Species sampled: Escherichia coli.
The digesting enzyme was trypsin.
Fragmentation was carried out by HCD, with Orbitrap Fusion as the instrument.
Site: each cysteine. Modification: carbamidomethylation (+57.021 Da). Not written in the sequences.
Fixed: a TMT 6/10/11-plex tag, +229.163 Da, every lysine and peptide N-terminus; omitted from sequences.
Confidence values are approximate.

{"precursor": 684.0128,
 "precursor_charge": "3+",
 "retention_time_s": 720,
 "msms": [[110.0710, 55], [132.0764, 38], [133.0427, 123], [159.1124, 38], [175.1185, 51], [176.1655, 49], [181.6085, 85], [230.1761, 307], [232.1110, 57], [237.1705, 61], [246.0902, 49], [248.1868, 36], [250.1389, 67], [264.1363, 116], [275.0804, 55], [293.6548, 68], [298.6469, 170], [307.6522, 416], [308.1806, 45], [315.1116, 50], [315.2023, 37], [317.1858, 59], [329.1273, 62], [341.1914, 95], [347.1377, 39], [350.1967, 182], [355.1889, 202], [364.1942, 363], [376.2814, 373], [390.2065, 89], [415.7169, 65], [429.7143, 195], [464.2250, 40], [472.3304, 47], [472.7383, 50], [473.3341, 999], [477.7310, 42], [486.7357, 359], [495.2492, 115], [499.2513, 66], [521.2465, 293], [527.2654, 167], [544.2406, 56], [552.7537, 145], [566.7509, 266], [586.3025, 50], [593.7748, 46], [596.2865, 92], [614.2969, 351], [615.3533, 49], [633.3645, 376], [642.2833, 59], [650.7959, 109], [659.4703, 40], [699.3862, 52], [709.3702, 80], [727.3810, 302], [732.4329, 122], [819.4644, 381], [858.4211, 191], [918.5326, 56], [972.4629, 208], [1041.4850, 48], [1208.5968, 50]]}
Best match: CHSIMNCVSVCPK (high)
Monoisotopic mass: 2049.0034 Da
Precursor error: +6.4 ppm
Bond coverage: 12 of 12
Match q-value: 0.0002
Protein match: Succinate dehydrogenase iron-sulfur subunit (sdhB, P07014)
Precursor neutral mass: 2049.017 Da
Order not shown by the fragments: none
Matched peaks:
mz,ion
376.2814,y1 +K
473.3341,y2 +P
237.1705,y2(2+)
633.3645,y3 +C
317.1858,y3(2+)
732.4329,y4 +V
819.4644,y5 +S
918.5326,y6 +V
390.2065,b1 +C
527.2654,b2 +H
264.1363,b2(2+)
614.2969,b3 +S
307.6522,b3(2+)
727.3810,b4 +I
364.1942,b4(2+)
858.4211,b5 +M
429.7143,b5(2+)
972.4629,b6 +N
486.7357,b6(2+)
566.7509,b7(2+) +C
615.3533,y3-18
596.2865,b3-18
298.6469,b3-18(2+)
709.3702,b4-18
355.1889,b4-18(2+)
477.7310,b6-18(2+)
650.7959,b9-18(2+)
586.3025,a3
699.3862,a4
246.0902,internal MN
275.0804,internal NC
110.0710,imm. H
133.0427,imm. C(cam)